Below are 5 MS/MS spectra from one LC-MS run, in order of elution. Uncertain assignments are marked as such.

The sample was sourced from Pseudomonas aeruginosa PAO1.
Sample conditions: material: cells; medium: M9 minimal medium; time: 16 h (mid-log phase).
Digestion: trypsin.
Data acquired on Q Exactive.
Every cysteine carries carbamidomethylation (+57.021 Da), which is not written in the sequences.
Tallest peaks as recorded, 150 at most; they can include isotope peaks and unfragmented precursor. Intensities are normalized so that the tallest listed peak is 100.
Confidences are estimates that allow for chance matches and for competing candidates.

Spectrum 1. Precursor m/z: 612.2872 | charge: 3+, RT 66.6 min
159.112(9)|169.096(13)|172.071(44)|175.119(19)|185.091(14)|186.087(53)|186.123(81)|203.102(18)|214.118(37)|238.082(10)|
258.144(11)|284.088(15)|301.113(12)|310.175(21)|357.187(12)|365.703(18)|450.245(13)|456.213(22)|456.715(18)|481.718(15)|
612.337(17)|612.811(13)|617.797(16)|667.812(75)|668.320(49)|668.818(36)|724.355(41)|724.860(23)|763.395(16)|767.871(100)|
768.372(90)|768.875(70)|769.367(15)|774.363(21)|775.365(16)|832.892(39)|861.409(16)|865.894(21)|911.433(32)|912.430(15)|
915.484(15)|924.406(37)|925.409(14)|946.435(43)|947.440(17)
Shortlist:
1. NGESLTMRPEGTAGCVR: 0.90
Theoretical neutral mass: 1833.8462 Da | Bonds covered: 6 of 16 | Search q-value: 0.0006
Annotated peaks: 175.119 = y1, 946.435 = y9, 667.812 = y12^2, 724.355 = y13^2, 767.871 = y14^2, 172.071 = b2, 301.113 = b3, 284.088 = b3-NH3, 668.320 = y12^2 M+1, 668.818 = y12^2 M+2, 724.860 = y13^2 M+1, 768.372 = y14^2 M+1, 768.875 = y14^2 M+2, 947.440 = y9 M+1

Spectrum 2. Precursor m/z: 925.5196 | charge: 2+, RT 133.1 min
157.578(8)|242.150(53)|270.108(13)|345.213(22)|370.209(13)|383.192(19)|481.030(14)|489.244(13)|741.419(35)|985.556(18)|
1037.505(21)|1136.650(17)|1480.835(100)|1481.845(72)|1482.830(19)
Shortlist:
1. AGIQPGDLIVQIDGKPTK: 0.60
2. something else: 0.40
Annotated peaks: 345.213 = y3, 1480.835 = y14, 242.150 = b3, 370.209 = b4, 741.419 = y7-NH3, 270.108 = int. PGD, 383.192 = int. PGDL, 1481.845 = y14 M+1

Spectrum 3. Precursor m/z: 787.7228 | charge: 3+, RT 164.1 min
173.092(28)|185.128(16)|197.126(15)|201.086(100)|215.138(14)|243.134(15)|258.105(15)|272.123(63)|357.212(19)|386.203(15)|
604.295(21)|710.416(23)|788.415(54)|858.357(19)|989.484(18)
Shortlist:
1. AEALLDDGRGEDALAFLAEQEK: 0.60
2. something else: 0.40
Annotated peaks: 604.295 = y5, 201.086 = b2, 272.123 = b3, 386.203 = y3-H2O, 173.092 = a2, 185.128 = int. AL

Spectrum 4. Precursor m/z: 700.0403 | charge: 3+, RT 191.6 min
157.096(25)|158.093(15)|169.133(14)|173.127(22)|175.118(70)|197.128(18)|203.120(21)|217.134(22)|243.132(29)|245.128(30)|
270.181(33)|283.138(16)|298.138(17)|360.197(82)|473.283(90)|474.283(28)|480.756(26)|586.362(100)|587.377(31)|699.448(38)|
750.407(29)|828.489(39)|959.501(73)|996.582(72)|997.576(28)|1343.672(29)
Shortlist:
1. GVLEPFLGECPAELLIANR: 0.90
Theoretical neutral mass: 2097.0929 Da | Bonds covered: 8 of 18 | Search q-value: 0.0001
Annotated peaks: 175.118 = y1, 360.197 = y3, 473.283 = y4, 586.362 = y5, 828.489 = y7, 996.582 = y9, 157.096 = b2, 270.181 = b3, 158.093 = y1-NH3, 217.134 = int. PF-CO, 243.132 = int. LE, 245.128 = int. PF, 298.138 = int. PAE, 474.283 = y4 M+1

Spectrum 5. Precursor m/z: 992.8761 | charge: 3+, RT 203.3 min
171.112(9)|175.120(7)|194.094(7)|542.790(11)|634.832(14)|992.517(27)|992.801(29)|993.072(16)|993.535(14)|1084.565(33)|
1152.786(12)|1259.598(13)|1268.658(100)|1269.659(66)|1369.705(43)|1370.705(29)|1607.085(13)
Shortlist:
1. ASINLLNNVLAGAGLSVTPSPWDEGILVR: 0.60
2. something else: 0.40
Annotated peaks: 175.120 = y1, 1084.565 = y9, 542.790 = y9^2, 1268.658 = y11, 634.832 = y11^2, 1369.705 = y12, 171.112 = int. GL, 1269.659 = y11 M+1, 1370.705 = y12 M+1